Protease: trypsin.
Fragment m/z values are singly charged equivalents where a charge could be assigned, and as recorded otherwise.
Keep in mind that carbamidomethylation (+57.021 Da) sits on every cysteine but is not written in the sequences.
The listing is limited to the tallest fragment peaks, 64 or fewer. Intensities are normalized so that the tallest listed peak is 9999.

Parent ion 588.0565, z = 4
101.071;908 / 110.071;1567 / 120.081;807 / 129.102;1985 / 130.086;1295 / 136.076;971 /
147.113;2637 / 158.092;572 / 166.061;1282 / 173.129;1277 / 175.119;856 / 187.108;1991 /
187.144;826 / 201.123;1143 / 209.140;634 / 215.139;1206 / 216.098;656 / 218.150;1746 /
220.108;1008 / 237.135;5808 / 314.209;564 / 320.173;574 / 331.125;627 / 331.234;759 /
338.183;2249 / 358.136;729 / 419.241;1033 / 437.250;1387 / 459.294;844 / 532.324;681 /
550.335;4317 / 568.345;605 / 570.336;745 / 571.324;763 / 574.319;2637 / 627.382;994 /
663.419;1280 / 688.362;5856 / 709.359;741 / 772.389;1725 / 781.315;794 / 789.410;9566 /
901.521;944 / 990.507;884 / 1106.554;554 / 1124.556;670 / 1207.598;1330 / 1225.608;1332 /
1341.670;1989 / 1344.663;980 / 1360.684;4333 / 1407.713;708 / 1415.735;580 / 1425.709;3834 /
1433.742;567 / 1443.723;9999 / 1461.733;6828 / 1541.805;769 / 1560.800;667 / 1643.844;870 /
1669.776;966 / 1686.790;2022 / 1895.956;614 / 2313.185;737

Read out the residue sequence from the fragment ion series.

A neutral mass of 2348.197 Da follows from the precursor at m/z 588.0565 with charge 4+.

y fragments, read from the C-terminus, starting with one water and one proton (19.018):
y1 147.113: +128.095 = K
y2 218.150: +71.037 = A
y3 331.234: +113.084 = L/I
y4 459.294: +128.060 = Q
y5 574.319: +115.025 = D
y6 688.362: +114.043 = N
y7 789.410: +101.048 = T
y? 1686.790: +897.380 = an unassigned stretch
Between the last y ion and the whole peptide (MH+): 662.41 = an unassigned stretch

b ions in order from the N-terminus, measured from a proton (1.007):
b2 237.135: +236.128 = a gap, perhaps H + V
b3 338.183: +101.048 = T
b4 437.250: +99.067 = V
b5 550.335: +113.085 = L/I
b6 663.419: +113.084 = L/I
b? 1360.684: +697.265 = an unassigned stretch
b? 1461.733: +101.049 = T
b? 1560.800: +99.067 = V

Result: (236.128 Da)TVLL(697.265 Da)TVTNDQLAK, incomplete where a mass is shown. L = Leu or Ile.

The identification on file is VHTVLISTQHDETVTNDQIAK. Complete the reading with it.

- VH: calculated 236.127, observed 236.128
- STQHDE: calculated 697.267, observed 697.265
Calculated mass 2348.197 Da; observed 2348.197 Da.

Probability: 0.99
Assigned peaks: 1443.723 b13-H2O; 789.410 y7; 1461.733 b13; 688.362 y6; 237.135 b2; 1360.684 b12; 550.335 b5; 147.113 y1; 574.319 y5; 338.183 b3; 1686.790 y15; 129.102 y1-H2O; 218.150 y2; 772.389 y7-NH3; 110.071 Imm-H; 437.250 b4; 130.086 y1-NH3; 663.419 b6; 201.123 y2-NH3; 419.241 b4-H2O; 1669.776 y15-NH3; 101.071 Imm-Q; 1643.844 b15-H2O; 459.294 y4; 331.234 y3; 358.136 int NDQ; 532.324 b5-H2O; 1560.800 b14; 216.098 int TN; 209.140 a2; 331.125 int TND; 320.173 b3-H2O; 1433.742 a13; 314.209 y3-NH3